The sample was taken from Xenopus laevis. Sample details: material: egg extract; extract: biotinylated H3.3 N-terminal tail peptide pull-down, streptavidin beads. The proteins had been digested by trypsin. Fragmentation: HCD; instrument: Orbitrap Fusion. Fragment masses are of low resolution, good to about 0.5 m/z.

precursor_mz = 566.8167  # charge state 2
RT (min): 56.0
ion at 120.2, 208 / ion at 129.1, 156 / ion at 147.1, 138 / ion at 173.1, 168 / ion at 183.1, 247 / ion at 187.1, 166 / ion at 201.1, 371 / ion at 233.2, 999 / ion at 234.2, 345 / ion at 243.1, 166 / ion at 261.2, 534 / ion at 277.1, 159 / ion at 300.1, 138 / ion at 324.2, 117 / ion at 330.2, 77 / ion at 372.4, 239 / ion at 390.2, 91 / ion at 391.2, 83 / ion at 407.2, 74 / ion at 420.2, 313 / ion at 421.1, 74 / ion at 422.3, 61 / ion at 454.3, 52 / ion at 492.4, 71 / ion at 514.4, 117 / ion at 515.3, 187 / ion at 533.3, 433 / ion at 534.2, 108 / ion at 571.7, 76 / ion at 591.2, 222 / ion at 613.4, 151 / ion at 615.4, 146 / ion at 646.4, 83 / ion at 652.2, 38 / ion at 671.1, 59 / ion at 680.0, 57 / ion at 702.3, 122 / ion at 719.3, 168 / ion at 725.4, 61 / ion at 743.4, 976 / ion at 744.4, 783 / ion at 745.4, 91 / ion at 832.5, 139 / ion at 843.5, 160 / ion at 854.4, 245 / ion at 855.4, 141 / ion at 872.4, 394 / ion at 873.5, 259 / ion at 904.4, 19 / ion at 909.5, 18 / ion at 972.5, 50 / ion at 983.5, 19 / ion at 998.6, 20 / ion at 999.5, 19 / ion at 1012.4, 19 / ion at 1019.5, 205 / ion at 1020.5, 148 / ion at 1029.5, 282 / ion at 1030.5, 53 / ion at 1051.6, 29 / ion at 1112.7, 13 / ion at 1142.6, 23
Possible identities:
1. IFEPILGESK (0.99)
PTMs: none | Molecular formula: C53H85N11O16 | Calculated mass: 1131.6176 Da | Share of listed intensity explained: 59% | Order taken from the database: G7-E8
Peak identities: 233.2 -> a2 | 743.4 -> y7 | 261.2 -> b2 | 533.3 -> y5 | 872.4 -> y8 | 234.2 -> y2 | 420.2 -> y4 | 873.5 -> y8 isotope | 854.4 -> y8-H2O | 372.4 -> y7 2+ | 120.2 -> F immonium | 1019.5 -> y9 | 515.3 -> y5-H2O | 243.1 -> b2-H2O | 129.1 -> y1-H2O | 1020.5 -> y9 isotope | 855.4 -> y8-H2O isotope | 147.1 -> y1 | 324.2 -> y6 2+ | 534.2 -> y5 isotope | 390.2 -> b3 | 646.4 -> y6 | 421.1 -> y4 isotope | 725.4 -> y7-H2O